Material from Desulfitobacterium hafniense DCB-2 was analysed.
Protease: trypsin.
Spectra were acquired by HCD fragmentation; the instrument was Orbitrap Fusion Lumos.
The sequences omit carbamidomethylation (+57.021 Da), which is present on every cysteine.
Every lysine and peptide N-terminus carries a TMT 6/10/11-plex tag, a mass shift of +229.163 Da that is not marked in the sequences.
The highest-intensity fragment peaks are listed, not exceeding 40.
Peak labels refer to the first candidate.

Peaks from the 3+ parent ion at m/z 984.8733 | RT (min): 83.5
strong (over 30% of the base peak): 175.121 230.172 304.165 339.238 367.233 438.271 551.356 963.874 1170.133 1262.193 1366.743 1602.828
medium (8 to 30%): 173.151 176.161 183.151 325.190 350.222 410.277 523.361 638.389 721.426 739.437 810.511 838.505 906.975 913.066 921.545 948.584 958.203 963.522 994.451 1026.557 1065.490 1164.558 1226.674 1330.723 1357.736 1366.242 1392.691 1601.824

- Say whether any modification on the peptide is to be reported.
  Yes (oxidation on M7).

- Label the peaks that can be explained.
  {"y1 +R": 175.121, "y2 +E": 304.165, "y9": 994.451, "y10 +A": 1065.490, "y11 +V": 1164.558, "y15": 1601.824, "b1 +H": 367.233, "b2 +A": 438.271, "b3 +I": 551.356, "b4 +S": 638.389, "b5 +T": 739.437, "b6 +V": 838.505, "b5-H2O": 721.426, "b7-CH4SO": 921.545, "a1": 339.238, "a2": 410.277, "a3": 523.361, "a6": 810.511, "int(PIN)": 325.190, "whole tag": 230.172, "y15 isotope": 1602.828}

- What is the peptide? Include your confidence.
  - HAISTVM(ox)PLRPINLVAASQSSTEER | 99%